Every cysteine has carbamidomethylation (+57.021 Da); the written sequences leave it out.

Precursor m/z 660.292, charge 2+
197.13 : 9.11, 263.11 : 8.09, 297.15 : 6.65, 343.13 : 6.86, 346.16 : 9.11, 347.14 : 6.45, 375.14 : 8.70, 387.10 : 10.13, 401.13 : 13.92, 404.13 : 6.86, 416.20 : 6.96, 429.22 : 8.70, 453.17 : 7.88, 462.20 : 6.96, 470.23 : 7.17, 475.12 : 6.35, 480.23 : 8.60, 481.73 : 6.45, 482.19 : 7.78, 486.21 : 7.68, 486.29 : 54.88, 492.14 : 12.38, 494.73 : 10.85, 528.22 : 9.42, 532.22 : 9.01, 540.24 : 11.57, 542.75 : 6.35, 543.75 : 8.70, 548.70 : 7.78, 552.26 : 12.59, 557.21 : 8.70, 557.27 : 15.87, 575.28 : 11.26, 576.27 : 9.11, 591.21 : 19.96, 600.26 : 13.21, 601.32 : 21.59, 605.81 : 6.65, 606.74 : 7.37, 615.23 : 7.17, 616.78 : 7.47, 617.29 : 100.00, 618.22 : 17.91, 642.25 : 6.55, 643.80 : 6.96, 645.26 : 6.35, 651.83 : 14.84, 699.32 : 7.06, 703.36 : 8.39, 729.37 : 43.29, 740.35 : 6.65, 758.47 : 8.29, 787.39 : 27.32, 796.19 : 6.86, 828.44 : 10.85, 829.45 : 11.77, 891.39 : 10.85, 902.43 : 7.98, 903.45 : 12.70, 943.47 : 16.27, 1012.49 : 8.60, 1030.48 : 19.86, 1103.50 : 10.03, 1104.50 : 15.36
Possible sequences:
1. SECDVQDPELK: firm
Modified residues: only the fixed ones
Elemental formula: C53H86N14O23S
Theoretical neutral mass: 1318.5711 Da
Matched intensity: 26%
Cleavages seen: 7 of 10
Neutral mass: 1318.569 Da
Peak annotations: 486.29 [y4], 601.32 [y5], 729.37 [y6], 828.44 [y7], 943.47 [y8], 1103.50 [y9], 552.26 [y9++], 616.78 [y10++], 492.14 [b4], 591.21 [b5]

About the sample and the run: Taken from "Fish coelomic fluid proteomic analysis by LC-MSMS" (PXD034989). The protein sample was treated with trypsin for digestion. Spectra from timsTOF Pro.